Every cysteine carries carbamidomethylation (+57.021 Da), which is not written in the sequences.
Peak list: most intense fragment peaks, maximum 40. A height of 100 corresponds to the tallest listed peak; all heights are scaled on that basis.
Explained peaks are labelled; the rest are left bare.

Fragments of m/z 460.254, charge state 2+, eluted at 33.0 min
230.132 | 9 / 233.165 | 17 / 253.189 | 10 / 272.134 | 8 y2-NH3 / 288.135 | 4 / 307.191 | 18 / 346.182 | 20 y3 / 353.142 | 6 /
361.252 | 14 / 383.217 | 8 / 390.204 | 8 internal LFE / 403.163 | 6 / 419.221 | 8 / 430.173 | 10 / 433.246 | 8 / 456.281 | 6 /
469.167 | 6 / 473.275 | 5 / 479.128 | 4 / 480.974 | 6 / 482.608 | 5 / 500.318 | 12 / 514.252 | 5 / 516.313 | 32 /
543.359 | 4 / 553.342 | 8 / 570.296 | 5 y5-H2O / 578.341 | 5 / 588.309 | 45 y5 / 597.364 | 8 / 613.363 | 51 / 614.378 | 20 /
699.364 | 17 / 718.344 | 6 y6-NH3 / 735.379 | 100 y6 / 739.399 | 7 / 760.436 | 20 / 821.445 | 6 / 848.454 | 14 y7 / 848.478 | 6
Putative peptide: ALFEIGNR
Chance of being right: 0.99
Formula: C41H66N12O12
Bond coverage: 4 of 7
Source protein: Peptidoglycan-binding protein (BruAb2_0410, Q578U5)
Residues: 687-694
Taxon: Brucella abortus

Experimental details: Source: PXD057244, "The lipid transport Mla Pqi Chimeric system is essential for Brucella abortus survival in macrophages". Sample organism: Brucella abortus. Conditions of this sample: material: cell lysate; extract: Strep-tag affinity pull-down of MpcA (MagStrep XT beads). Proteolysis was carried out with trypsin. Instrument used: timsTOF Pro.